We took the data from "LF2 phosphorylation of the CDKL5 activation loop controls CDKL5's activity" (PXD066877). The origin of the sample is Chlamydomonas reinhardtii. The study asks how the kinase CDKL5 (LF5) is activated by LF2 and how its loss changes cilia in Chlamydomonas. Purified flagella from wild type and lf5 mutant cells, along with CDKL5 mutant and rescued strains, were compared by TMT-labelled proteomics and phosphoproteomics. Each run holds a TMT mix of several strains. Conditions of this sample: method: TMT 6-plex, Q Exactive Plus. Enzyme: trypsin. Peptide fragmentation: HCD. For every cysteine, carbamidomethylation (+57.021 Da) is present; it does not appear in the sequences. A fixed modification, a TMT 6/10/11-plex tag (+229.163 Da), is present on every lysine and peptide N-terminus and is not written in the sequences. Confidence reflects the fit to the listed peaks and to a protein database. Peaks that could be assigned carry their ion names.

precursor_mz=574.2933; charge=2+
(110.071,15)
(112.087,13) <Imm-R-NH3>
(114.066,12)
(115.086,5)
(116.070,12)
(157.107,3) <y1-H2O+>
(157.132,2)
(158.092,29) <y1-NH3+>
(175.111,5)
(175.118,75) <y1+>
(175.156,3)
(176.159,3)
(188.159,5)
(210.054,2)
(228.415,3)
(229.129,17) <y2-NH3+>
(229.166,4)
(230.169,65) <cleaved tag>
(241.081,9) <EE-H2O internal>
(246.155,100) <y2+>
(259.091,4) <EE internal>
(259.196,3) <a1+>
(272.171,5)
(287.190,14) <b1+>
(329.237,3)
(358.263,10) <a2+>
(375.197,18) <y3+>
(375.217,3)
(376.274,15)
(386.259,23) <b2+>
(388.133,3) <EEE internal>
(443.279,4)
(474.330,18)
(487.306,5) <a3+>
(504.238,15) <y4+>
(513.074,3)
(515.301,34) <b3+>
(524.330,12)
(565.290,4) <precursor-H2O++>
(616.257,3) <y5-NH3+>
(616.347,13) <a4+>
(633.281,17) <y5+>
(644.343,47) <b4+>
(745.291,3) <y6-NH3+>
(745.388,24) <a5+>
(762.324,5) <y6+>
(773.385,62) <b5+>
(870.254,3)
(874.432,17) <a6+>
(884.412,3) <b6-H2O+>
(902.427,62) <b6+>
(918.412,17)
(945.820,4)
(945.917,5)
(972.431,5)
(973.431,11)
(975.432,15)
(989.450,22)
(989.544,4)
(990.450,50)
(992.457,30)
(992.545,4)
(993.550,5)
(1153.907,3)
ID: GVEEEEAR
How sure: 0.99
Elemental formula: C44[13C]4H79N12[15N]O19
Calculated monoisotopic mass: 1146.5720 Da
Matched intensity: 69%
Bond coverage: 7 of 7
Source protein: PF6 protein (CHLRE_10g434400v5, Q9ATK5)
Position in protein: 175-182
Taxon: Chlamydomonas reinhardtii
Order not fixed by the main ion series: none